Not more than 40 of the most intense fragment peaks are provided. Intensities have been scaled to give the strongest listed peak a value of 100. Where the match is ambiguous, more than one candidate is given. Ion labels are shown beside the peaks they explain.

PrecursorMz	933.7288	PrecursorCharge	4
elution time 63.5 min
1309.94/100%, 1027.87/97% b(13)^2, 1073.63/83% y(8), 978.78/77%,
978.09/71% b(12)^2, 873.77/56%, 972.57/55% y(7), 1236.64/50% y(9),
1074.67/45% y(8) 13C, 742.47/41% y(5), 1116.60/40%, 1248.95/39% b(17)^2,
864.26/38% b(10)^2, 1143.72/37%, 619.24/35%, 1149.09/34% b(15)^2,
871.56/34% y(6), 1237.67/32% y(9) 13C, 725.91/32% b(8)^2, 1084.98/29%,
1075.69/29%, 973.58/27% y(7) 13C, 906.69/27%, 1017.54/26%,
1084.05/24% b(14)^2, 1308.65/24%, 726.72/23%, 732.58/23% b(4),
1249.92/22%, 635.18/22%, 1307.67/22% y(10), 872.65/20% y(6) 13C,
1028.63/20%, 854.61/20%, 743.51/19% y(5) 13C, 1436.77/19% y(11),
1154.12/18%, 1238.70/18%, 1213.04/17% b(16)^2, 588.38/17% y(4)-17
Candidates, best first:
- (itraq8)-NAEIGNK(itraq8)DFELDVLEEAYTTEHW(diox)LVR 85%
Chemical formula: C152[13C]14H255N41[15N]2O54
Monoisotopic mass: 3730.8940 Da
Precursor error: -2.1 ppm
Bond coverage: 13 of 25
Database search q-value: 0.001
From protein: Dolichyl-diphosphooligosaccharide--protein glycosyltransferase subunit STT3A (Stt3a, A0A8I6AND0)
Protein positions: 713-738

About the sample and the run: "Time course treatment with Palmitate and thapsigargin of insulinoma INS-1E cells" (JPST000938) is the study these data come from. Sample origin: Rattus rattus. Experimental condition: material: INS-1E insulinoma cells; strain: INS-1E. Protease: trypsin. Setup: LTQ Orbitrap Velos, CID. Fragment masses are of low resolution, good to about 0.5 m/z.